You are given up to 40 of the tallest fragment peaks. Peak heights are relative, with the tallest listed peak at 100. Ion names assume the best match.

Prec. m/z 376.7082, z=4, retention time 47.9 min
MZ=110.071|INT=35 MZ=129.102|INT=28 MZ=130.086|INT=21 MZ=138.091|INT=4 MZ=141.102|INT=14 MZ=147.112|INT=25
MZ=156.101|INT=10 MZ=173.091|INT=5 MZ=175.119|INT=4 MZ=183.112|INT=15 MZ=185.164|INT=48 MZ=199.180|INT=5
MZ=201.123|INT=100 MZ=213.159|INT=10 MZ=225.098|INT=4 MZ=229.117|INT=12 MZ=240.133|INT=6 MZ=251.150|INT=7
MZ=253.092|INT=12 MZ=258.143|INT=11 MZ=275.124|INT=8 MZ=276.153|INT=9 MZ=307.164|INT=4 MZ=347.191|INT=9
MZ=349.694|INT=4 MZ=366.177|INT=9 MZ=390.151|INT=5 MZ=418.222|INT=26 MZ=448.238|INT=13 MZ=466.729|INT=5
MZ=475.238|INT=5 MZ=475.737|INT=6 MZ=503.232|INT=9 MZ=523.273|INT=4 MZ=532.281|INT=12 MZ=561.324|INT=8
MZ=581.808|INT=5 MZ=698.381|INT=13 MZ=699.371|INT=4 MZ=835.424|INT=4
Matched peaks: 110.071 = Imm-H, 129.102 = y1-H2O, 130.086 = y1-NH3, 147.112 = y1, 173.091 = int. TA, 185.164 = int. LV-CO, 201.123 = a2, 213.159 = int. LV, 225.098 = int. DH-CO, 229.117 = b2, 251.150 = int. HI, 253.092 = int. DH, 258.143 = y2-H2O, 275.124 = int. HH, 276.153 = y2, 347.191 = y3, 349.694 = y6²⁺, 366.177 = int. LDH, 390.151 = int. DHH, 418.222 = y7²⁺, 448.238 = y4, 466.729 = y8-H2O²⁺, 475.737 = y8²⁺, 503.232 = int. LDHH, 523.273 = y9-H2O²⁺, 532.281 = y9²⁺, 561.324 = y5, 581.808 = y10²⁺, 698.381 = y6
Top hit: DLLVLDHHITAEK 0.99
PTMs: none | Elemental formula: C67H110N18O21 | Theoretical neutral mass: 1502.8093 Da | Cleavages seen: 11 of 12 | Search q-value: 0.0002

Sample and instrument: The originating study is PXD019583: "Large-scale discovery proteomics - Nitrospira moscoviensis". The biological material was derived from Nitrospira moscoviensis. Sample conditions: run type: fraction series; strain: M-1; genome: NZ_CP011801.1; material: cells; medium: NOB mineral salts medium with nitrite; setting: membrane bioreactor, steady state; extract: soluble protein fraction, high pH reversed-phase fractionated; fraction: high pH fraction 3. Protease: trypsin. The instrument in this experiment was Q Exactive.